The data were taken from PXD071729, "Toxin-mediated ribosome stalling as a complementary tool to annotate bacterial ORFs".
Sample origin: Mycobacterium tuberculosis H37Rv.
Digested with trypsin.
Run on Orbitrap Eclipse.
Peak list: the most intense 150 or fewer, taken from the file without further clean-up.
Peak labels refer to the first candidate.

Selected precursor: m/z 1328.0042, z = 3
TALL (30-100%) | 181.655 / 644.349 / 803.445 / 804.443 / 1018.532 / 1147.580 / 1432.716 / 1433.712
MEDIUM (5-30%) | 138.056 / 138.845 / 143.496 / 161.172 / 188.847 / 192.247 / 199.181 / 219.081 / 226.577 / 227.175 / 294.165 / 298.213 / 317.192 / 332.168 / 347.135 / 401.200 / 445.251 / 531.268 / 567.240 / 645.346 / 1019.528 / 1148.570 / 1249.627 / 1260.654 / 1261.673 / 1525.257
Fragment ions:
199.181	a(2)
219.081	internal AM[Oxidation]
227.175	b(2)
298.213	b(3)
317.192	y(3)
445.251	b(4)
644.349	b(6)
645.346	b(6) iso1
803.445	y(7)
804.443	y(7) iso1
1018.532	y(9)
1019.528	y(9) iso1
1147.580	y(10)
1249.627	y(24)-H2O^2
1260.654	y(11)
1432.716	y(13)
1433.712	y(27)-NH3^2
Rank 1: ILAM[Oxidation]AQPDADGNRPDVVITEIGGTVGDIESQPFLEAAR (strong, 90%)
Modified residues: oxidation on M4
Elemental formula: C171H277N47O60S
Precursor error: +3.0 ppm
Share of listed intensity explained: 63%
Bond coverage: 10 of 37
Protein: CTP synthase (pyrG, P9WHK7)
Protein's organism: Mycobacterium tuberculosis
Neutral mass: 3980.991 Da
Residues the ladder does not order: A5-Q6, P7-V25, G26-D27, S30-Q31, P32-E35, A36-R38